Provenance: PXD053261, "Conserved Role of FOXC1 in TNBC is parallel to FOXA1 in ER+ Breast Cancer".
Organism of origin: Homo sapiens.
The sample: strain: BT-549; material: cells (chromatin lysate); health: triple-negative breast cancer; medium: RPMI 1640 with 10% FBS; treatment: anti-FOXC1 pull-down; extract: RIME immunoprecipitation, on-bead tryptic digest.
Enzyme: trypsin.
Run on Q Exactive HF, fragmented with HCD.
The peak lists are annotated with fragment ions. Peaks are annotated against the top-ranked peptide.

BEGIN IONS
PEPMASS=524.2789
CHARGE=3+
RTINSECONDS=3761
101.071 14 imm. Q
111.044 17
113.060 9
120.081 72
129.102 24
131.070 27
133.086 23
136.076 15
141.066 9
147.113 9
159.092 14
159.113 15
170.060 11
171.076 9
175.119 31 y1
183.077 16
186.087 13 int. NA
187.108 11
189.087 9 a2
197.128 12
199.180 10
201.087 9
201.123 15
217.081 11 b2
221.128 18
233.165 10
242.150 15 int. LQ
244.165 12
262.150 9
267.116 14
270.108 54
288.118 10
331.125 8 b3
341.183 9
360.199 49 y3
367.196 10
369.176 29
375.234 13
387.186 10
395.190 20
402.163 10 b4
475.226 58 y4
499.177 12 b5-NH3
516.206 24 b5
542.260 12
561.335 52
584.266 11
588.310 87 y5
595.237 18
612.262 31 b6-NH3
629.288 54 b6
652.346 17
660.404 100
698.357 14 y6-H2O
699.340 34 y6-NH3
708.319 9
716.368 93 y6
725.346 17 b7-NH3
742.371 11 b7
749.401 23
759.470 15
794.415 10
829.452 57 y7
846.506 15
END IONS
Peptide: TDNANILLQIDNAR, 0.99
PTMs: none
Chemical formula: C65H111N21O24
Monoisotopic mass: 1569.8111 Da
Precursor error: +2.4 ppm
Share of listed intensity explained: 44%
Protein: Keratin, type I cytoskeletal 10 (KRT10, P13645)
Position in protein: 215-228
Protein's organism: Homo sapiens
Cleavage: one end was not made by the enzyme
Residues the ladder does not order: T1-D2, N12-A13